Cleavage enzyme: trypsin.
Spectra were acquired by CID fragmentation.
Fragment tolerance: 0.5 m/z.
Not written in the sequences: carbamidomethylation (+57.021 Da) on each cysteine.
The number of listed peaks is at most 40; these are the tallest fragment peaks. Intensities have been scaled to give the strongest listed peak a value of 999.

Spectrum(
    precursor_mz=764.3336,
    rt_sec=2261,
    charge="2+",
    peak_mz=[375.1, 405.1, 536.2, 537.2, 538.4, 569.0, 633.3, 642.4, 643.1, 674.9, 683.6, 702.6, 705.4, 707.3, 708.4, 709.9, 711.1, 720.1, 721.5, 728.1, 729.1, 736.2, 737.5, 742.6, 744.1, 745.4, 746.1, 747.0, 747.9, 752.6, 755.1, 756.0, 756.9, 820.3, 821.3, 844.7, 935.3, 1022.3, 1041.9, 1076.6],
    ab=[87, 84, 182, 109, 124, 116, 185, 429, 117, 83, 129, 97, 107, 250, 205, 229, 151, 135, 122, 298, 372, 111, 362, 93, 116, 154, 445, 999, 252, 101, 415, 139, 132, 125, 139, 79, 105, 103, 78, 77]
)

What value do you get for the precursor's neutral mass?
Neutral mass = 2 × (m/z − 1.00728) = 1526.653 Da.

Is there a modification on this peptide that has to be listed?
No, nothing to report.

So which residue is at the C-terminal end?
Arginine, written R.

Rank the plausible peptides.
LMCTSDICTAAER
Posterior probability: 99%
Other candidates: n/a

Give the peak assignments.
375.1: y3; 405.1: b3; 642.4: y11++; 707.3: y6; 755.1: parent-H2O++; 820.3: y7; 821.3: b7; 935.3: y8; 1022.3: y9